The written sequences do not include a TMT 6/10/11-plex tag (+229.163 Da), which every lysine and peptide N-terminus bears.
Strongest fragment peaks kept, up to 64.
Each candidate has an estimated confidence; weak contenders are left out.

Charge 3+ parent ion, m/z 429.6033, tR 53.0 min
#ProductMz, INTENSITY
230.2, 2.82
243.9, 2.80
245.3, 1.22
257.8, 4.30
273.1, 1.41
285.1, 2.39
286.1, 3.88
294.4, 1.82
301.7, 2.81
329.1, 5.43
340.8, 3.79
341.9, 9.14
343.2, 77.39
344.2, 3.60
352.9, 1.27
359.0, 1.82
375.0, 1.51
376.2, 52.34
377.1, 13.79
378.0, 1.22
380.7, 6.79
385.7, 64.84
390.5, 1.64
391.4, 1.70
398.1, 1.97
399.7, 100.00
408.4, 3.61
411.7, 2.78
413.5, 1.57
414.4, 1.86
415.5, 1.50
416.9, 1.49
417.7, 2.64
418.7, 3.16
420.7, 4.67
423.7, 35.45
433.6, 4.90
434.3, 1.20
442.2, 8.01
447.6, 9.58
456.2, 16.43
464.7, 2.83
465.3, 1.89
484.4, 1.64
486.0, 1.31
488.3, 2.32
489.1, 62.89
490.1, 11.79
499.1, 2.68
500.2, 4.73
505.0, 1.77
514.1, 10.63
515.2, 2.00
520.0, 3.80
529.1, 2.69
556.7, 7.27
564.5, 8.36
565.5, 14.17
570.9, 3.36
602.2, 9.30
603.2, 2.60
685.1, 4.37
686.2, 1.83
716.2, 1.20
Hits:
1. FHGNIIK [strong]
PTMs: only the fixed ones
Calculated mass: 1285.7912 Da
Explained intensity: 61%
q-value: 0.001
From protein: TATA-binding protein-associated factor 2N (TAF15, Q92804)
Measured neutral mass: 1285.788 Da
Interpreted peaks: 343.2 (b4(2+)); 376.2 (y1); 399.7 (b5(2+)); 423.7 (parent-H2O(3+)); 456.2 (b6(2+)); 489.1 (y2); 490.1 (y2 isotope); 514.1 (b2); 515.2 (b2 isotope); 602.2 (y3); 603.2 (y3 isotope); 685.1 (b4); 686.2 (b4 isotope)

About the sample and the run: The biological material was derived from Homo sapiens. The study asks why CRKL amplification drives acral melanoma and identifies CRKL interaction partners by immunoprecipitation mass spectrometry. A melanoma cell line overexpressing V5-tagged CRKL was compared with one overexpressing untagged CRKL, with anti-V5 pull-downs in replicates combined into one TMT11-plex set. Proteolysis: trypsin. Peptides were fragmented with CID and the spectra were recorded on Orbitrap Fusion Lumos. Low-resolution MS/MS; allow 0.5 m/z on fragment masses.